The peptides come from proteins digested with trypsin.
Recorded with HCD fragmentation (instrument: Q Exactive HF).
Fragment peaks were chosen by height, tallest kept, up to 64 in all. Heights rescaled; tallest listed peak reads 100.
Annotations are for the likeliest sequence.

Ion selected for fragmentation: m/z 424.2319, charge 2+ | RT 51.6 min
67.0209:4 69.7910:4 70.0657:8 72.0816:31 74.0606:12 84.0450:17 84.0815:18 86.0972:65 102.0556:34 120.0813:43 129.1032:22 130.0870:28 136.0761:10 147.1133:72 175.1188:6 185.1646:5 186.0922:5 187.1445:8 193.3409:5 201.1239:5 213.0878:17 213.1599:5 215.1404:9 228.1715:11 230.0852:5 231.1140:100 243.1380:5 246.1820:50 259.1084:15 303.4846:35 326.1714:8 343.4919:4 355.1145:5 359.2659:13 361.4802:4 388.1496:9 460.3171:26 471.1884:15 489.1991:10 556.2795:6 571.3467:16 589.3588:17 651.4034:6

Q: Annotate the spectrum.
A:
72.0816 imm V
74.0606 imm T
84.0450 a1
84.0815 imm K-NH3
86.0972 imm L/I
102.0556 imm E
120.0813 imm F
129.1032 y1-H2O
130.0870 y1-NH3
147.1133 y1
185.1646 int. IV-CO
187.1445 int. TI-CO
213.1599 int. IV
215.1404 int. TI
228.1715 y2-H2O
231.1140 a2
246.1820 y2
259.1084 b2
359.2659 y3
388.1496 b3
460.3171 y4
471.1884 b4-H2O
489.1991 b4
571.3467 y5-H2O
589.3588 y5

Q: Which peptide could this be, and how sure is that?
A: (pyro)-QFETIVK
Estimated probability: 0.99

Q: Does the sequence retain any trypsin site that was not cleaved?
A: No missed sites.

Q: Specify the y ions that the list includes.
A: y1, y2, y3, y4 and y5.